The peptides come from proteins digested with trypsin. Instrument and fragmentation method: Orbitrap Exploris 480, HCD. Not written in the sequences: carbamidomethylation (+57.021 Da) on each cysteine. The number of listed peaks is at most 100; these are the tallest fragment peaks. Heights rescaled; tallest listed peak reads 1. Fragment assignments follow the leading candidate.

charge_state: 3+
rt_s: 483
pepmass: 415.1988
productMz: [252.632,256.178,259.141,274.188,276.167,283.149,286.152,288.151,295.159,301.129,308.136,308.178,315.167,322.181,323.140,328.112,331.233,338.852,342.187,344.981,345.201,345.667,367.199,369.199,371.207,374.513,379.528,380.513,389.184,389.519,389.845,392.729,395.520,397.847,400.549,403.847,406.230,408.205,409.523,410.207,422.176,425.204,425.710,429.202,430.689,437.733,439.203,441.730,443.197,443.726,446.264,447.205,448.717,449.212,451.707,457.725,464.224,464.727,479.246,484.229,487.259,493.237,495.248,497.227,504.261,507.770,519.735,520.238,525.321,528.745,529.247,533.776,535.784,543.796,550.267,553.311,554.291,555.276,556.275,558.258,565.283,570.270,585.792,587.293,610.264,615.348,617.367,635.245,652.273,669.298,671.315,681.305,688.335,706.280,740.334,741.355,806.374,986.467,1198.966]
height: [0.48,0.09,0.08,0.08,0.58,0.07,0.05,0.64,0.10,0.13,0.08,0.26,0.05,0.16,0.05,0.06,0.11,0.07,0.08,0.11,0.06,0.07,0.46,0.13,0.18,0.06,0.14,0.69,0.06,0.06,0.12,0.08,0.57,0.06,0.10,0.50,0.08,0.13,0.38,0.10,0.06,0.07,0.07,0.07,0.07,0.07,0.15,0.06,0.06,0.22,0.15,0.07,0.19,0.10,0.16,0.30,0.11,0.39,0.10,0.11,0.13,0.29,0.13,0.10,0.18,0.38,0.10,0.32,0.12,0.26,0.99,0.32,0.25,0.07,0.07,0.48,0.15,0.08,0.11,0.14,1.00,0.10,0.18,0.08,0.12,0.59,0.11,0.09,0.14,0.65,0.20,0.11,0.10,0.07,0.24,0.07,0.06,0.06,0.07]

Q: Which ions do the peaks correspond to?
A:
y4(2+): 252.63
y5(2+): 288.15
b3: 342.19
y6(2+): 345.67
y3: 367.20
precursor-NH3(3+): 409.52
b8-NH3(2+): 430.69
b8(2+): 439.20
y8-NH3(2+): 443.20
y8(2+): 451.71
y4: 504.26
y10-H2O(2+): 556.28
y5-NH3: 558.26
y10(2+): 565.28
b6-NH3: 652.27
b6: 669.30
b7: 740.33

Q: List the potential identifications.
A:
- NARPDDAHYGK 99%